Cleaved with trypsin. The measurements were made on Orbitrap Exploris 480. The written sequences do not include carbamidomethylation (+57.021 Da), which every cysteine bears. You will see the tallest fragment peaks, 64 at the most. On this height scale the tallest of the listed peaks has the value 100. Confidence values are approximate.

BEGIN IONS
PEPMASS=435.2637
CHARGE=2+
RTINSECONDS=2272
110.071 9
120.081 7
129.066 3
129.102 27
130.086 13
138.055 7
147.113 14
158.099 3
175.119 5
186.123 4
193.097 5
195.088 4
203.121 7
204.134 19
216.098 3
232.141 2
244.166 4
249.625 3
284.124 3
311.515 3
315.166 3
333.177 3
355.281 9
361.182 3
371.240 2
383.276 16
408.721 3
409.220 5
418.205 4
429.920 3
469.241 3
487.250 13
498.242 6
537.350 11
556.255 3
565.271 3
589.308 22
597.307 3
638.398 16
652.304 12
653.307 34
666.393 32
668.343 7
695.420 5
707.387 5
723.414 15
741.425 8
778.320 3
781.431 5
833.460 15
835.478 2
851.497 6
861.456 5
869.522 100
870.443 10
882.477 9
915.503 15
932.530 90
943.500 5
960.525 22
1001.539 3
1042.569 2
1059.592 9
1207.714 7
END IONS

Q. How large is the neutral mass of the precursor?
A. 868.513 Da, the result of (m/z minus 1.00728) times 2.

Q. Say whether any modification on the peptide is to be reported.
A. No reportable modification.

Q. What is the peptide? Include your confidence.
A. {"RLIPGEGK": 0.95}

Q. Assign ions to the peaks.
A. 147.113 y1; 204.134 y2; 333.177 y3; 487.250 y5; 383.276 b3; 537.350 b5; 666.393 b6; 723.414 b7; 129.102 y1-H2O; 130.086 y1-NH3; 186.123 y2-H2O; 315.166 y3-H2O; 469.241 y5-H2O; 355.281 a3; 638.398 a6; 695.420 a7; 869.522 parent; 284.124 int. PGE

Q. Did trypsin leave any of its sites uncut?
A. Yes: after R1 (1 in all).